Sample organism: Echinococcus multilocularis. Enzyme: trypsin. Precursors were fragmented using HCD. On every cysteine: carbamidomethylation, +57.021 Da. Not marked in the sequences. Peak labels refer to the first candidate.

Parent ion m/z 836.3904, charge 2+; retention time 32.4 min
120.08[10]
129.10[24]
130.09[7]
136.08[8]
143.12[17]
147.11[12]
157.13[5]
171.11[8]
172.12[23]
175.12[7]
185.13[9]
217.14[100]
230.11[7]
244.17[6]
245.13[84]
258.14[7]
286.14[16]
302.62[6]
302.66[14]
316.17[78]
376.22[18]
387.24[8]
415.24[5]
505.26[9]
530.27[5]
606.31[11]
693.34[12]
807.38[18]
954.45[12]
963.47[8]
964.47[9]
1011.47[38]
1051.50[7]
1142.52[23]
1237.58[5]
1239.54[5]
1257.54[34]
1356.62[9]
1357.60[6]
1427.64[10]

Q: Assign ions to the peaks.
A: y1 +K at 147.11 | y3 +TQ at 376.22 | y4 +E at 505.26 | y5 +T at 606.31 | y6 +S at 693.34 | y7 +N at 807.38 | y8 +F at 954.45 | y9 +G at 1011.47 | y10 +M at 1142.52 | y11 +D at 1257.54 | y12 +V at 1356.62 | y13 +A at 1427.64 | b2 +ML at 245.13 | b3 +A at 316.17 | b4 +V at 415.24 | b5 +D at 530.27 | y1-H2O at 129.10 | y1-NH3 at 130.09 | y2-NH3 at 258.14 | y11-H2O at 1239.54 | a2 at 217.14 | a4 at 387.24 | int. AV-CO at 143.12 | int. LA-CO at 157.13 | int. AV at 171.11 | int. LA at 185.13 | int. TQ at 230.11 | int. AVD at 286.14 | imm(F) at 120.08

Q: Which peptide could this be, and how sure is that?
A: MLAVDMGFNSTETQK
Confidence: confident

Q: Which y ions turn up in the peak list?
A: y1, y3, y4, y5, y6, y7, y8, y9, y10, y11, y12 and y13.

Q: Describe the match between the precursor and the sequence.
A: Referenced to the computed m/z of 836.3895, the error is +1.1 ppm.

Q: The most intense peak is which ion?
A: For m/z 217.14, the assignment is a2: the first 2 residues (ML), charge 1+, minus CO.

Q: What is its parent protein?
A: Succinate--CoA ligase [ADP-forming] subunit beta, mitochondrial (EmuJ_000519200, A0A068XZR5), residues 195 to 209.